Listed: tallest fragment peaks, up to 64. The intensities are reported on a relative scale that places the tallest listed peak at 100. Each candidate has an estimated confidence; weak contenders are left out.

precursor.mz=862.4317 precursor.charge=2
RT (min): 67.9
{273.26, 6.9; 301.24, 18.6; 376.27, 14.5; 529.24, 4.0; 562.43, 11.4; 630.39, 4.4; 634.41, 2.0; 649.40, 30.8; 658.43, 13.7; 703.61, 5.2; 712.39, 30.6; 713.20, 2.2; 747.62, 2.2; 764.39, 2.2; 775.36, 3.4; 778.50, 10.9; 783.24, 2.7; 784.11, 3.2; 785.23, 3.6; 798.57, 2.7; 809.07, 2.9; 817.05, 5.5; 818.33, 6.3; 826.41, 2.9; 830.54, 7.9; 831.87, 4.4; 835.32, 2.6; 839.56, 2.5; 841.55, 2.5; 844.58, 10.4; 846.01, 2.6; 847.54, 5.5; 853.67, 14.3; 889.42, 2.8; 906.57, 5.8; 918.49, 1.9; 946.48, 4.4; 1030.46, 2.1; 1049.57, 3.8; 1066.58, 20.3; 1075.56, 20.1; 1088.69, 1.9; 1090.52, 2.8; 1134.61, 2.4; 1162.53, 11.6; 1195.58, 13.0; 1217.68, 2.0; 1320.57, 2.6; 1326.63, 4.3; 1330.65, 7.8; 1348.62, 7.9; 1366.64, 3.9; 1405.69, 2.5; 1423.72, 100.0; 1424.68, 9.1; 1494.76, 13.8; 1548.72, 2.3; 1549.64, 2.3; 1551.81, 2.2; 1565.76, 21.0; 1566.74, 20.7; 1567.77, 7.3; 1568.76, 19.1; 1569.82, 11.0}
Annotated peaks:
y(1): 376.27
y(2): 562.43
y(3): 649.40
y(4): 778.50
y(5): 906.57
y(6): 1066.58
y(7): 1195.58
y(8): 1326.63
y(9): 1423.72
y(9) 2+: 712.39
b(1): 301.24
b(3): 529.24
b(4): 658.43
b(5): 818.33
b(6): 946.48
b(7): 1075.56
b(8): 1162.53
b(9): 1348.62
y(5)-NH3: 889.42
y(6)-NH3: 1049.57
y(9)-H2O: 1405.69
b(9)-H2O: 1330.65
a(1): 273.26
a(4): 630.39
a(6): 918.49
a(8): 1134.61
prec-H2O 2+: 853.67
y(9) isotope: 1424.68
Likeliest peptide: (tmt)-APMEC(cam)QESWK(tmt) 0.99
PTMs: a TMT 6/10/11-plex tag on the N-terminus, carbamidomethylation on C5 and a TMT 6/10/11-plex tag on K10
Chemical formula: C69[13C]8H120N16[15N]2O22S2
Theoretical neutral mass: 1722.8475 Da
Matched intensity: 66%
Backbone bonds with an ion: 9 of 9
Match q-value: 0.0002
Order not fixed by the main ion series: none

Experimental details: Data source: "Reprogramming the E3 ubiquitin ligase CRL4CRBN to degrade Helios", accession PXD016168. The sample is from Homo sapiens. Recorded for this sample: run type: fraction series; strain: Jurkat; material: cells; health: T-cell acute lymphoblastic leukemia cell line; time: 4 hours; tmt channels: vehicle (DMSO) x3, ALV1 1 µM, ALV2 1 µM; fraction: 23. The digest was prepared with trypsin. Spectra were recorded on Orbitrap Fusion Lumos using CID fragmentation. Fragment m/z values are accurate only to about 0.5.